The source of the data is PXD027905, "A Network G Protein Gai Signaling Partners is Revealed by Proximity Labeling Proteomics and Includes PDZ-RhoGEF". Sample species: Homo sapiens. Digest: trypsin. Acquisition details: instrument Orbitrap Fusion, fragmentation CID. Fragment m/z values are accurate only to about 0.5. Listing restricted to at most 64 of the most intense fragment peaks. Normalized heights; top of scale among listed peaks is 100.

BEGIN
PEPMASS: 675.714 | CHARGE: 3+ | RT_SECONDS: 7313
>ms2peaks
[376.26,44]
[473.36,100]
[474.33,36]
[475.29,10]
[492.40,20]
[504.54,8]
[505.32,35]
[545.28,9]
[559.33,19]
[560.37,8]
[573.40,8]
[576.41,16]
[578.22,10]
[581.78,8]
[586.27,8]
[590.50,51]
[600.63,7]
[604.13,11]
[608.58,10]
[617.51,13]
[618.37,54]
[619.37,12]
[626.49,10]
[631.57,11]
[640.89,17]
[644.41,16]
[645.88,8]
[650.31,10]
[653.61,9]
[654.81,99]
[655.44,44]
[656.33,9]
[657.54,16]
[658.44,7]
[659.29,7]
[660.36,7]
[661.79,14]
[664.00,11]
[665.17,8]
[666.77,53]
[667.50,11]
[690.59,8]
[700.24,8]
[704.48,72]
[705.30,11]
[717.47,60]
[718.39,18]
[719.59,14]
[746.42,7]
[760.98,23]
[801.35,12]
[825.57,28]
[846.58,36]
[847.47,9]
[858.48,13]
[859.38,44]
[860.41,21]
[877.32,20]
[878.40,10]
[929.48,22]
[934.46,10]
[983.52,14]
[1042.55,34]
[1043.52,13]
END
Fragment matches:
mz,ion
376.26,y1
505.32,y2
618.37,y3
717.47,y4
846.58,y5
983.52,y6
492.40,y6(2+)
559.33,b3
801.35,b5
929.48,b6
1042.55,b7
590.50,b8(2+)
654.81,b9(2+)
704.48,b10(2+)
760.98,b11(2+)
825.57,b12(2+)
645.88,b9-H2O(2+)
644.41,a4
560.37,b3 13C
619.37,y3 13C
718.39,y4 13C
847.47,y5 13C
1043.52,b7 13C
Sequence: [TMT6plex]-AEEIEQLHEVIEK[TMT6plex] (0.99)
Formula: C84[13C]8H151N19[15N]2O29 | Monoisotopic mass: 2024.1196 Da | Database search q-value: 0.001 | Protein: Pericentrin (PCNT, O95613) | Protein's organism: Homo sapiens | Observed mass: 2024.120 Da